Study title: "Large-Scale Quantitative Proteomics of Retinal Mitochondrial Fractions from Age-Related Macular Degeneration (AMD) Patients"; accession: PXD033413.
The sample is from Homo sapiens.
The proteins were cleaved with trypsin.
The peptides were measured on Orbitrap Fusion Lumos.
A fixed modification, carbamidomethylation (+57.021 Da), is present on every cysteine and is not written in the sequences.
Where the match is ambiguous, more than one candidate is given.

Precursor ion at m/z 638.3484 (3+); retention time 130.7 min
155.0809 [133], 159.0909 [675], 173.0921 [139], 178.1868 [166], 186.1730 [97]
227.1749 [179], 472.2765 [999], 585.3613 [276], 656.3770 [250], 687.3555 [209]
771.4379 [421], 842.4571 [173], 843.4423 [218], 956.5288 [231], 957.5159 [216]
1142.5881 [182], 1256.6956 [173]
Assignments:
y4: 472.2765
y5: 585.3613
y6: 771.4379
y7: 957.5159
y10: 1256.6956
b2: 173.0921
b8: 843.4423
b9: 956.5288
b10: 1142.5881
b2-H2O: 155.0809
int(PMKSVL): 656.3770
Imm-W: 159.0909
Call: ATQPMKSVLWWLPVEK
Confidence in the match: 90%
Chemical formula: C91H141N21O22S
Bond coverage: 7 of 15
Measured neutral mass: 1912.023 Da
Residues the ladder does not order: A1-T2, Q3-K6, S7-V8, P13-K16